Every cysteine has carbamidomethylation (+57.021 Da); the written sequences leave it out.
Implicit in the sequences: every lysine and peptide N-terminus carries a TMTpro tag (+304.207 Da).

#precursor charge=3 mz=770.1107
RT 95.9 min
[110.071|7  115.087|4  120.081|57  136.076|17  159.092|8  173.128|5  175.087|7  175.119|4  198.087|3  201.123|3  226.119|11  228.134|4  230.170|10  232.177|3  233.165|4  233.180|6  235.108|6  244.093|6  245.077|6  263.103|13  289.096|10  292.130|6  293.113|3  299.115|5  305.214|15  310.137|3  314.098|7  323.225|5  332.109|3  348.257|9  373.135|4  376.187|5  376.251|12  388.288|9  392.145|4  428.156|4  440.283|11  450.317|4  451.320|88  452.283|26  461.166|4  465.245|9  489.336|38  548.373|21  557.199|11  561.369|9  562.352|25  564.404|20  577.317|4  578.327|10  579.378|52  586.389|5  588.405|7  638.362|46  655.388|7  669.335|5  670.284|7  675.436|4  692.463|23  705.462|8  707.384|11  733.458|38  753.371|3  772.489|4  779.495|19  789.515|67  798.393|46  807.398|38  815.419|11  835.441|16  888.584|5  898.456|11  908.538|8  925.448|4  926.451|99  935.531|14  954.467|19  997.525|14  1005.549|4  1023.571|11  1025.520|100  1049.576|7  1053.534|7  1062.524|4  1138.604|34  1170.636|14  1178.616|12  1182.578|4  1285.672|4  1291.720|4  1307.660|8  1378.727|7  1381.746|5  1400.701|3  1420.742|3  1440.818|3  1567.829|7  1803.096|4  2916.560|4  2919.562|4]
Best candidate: ALPFW(ox)NEEIVPQIK
Chance of being right: 0.90
Mods: oxidation on W5
Chemical formula: C97[13C]14H172N20[15N]4O28
Monoisotopic mass: 2307.3124 Da
Error: -0.9 ppm
Cleavages seen: 13 of 13
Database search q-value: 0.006
From protein: Phosphoglycerate mutase 1 (Pgam1, P25113)
Location: 163-176
Precursor neutral mass: 2307.310 Da
Residues the ladder does not order: none
Marked peaks: immonium F at 120.081, immonium W at 159.092, cleaved tag at 305.214, a1 at 348.257, internal NEE at 373.135, b1 at 376.251, y1 at 451.320, b2 at 489.336, y2 at 564.404, b3 at 586.389, y3-NH3 at 675.436, y3 at 692.463, a4 at 705.462, b4 at 733.458, y4-NH3 at 772.489, y4 at 789.515, y5 at 888.584, b5 at 935.531, b6 at 1049.576, b7 at 1178.616, b8 at 1307.660, b9 at 1420.742

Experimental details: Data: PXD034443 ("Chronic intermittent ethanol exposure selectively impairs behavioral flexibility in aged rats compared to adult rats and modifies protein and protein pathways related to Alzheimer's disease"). The sample was prepared from Rattus norvegicus. Sample conditions: material: hippocampus; time: aged (70 weeks old at start); tmt mix: ethanol gavage and water gavage rats; fraction: 14. Digestion protease: trypsin. The mass spectrometer used for acquisition was Q Exactive HF.